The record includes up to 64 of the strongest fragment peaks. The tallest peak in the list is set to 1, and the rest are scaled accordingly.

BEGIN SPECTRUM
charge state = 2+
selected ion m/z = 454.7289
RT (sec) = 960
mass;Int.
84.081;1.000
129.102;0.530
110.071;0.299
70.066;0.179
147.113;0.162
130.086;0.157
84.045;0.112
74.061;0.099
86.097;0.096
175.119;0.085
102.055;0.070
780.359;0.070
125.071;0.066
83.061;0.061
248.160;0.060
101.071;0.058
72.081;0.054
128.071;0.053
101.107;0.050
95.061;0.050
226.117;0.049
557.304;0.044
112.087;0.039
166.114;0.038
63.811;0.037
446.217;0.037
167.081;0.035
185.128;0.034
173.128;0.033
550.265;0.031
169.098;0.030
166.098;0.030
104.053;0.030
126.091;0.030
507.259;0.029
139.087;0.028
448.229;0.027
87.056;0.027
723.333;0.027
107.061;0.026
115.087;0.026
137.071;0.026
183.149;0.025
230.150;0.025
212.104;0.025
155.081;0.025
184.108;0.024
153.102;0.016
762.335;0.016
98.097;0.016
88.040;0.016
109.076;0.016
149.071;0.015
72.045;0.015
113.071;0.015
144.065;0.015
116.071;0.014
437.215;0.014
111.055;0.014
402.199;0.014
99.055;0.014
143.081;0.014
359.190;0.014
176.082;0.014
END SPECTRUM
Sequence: KGTDMQTK, confident, 99%
Mass error: -0.1 ppm
Intensity explained: 57%
Protein: Histone-lysine N-methyltransferase, H3 lysine-79 specific (DOT1, Q04089)
Organism: Saccharomyces cerevisiae
Observed mass: 907.443 Da
Residues the ladder does not order: T3-D4, M5-Q6
What each peak is:
m/z 147.113: y(1)
m/z 248.160: y(2)
m/z 507.259: y(4)
m/z 723.333: y(6)
m/z 780.359: y(7)
m/z 402.199: b(4)
m/z 129.102: y(1)-H2O
m/z 130.086: y(1)-NH3
m/z 230.150: y(2)-H2O
m/z 359.190: y(3)-NH3
m/z 169.098: b(2)-NH3
m/z 101.107: a(1)
m/z 446.217: prec-NH3 2+
m/z 74.061: T immonium
m/z 84.045: Q-NH3 immonium
m/z 84.081: K-NH3 immonium
m/z 88.040: D immonium
m/z 101.071: Q immonium
m/z 104.053: M immonium

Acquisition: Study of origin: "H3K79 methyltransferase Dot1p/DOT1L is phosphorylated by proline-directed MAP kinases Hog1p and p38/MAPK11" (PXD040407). The sample derives from Saccharomyces cerevisiae. Conditions of this sample: material: purified Dot1p protein (gel band). Peptides were generated by digestion with trypsin. Acquired on Q Exactive HF.